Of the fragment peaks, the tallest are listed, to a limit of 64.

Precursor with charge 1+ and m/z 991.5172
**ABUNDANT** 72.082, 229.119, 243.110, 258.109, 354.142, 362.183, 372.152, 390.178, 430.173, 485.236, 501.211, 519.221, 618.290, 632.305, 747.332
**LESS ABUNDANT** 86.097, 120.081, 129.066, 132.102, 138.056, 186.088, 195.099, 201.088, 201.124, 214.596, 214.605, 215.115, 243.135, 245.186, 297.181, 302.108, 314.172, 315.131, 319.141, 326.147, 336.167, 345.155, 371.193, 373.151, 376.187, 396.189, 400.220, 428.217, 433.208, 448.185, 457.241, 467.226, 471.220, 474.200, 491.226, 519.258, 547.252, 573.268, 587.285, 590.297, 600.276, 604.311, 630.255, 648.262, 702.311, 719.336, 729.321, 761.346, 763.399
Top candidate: VEFGGGAELL
ID confidence: almost certain, 99%
Formula: C45H70N10O15 | Theoretical neutral mass: 990.5022 Da | Backbone bonds with an ion: 7 of 9 | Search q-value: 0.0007 | Species: Homo sapiens
Fragment annotation:
| m/z | ion |
|---|---|
| 132.102 | y1 |
| 245.186 | y2 |
| 763.399 | y8 |
| 229.119 | b2 |
| 376.187 | b3 |
| 433.208 | b4 |
| 547.252 | b6 |
| 618.290 | b7 |
| 747.332 | b8 |
| 600.276 | b7-H2O |
| 729.321 | b8-H2O |
| 201.124 | a2 |
| 519.258 | a6 |
| 590.297 | a7 |
| 719.336 | a8 |
| 186.088 | int(GGA) |
| 243.110 | int(GGGA) |
| 258.109 | int(GAE) |
| 314.172 | int(AEL) |
| 315.131 | int(GGAE) |
| 319.141 | int(FGGG) |
| 371.193 | int(GAEL) |
| 72.082 | imm V |
| 86.097 | imm L/I |
| 120.081 | imm F |

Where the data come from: The sample comes from Homo sapiens. HLA-I complexes immunoprecipitated with cross-linked W6/32 antibody from 10^8 cells, C18 desalting, iRT spike-in; Easy-nLC 1200 with 450 mm C18 column, 120 min gradient, Q Exactive HF-X, DDA Top20 and DIA. The peptides were not produced by a protease digestion step. Fragmentation was done with HCD.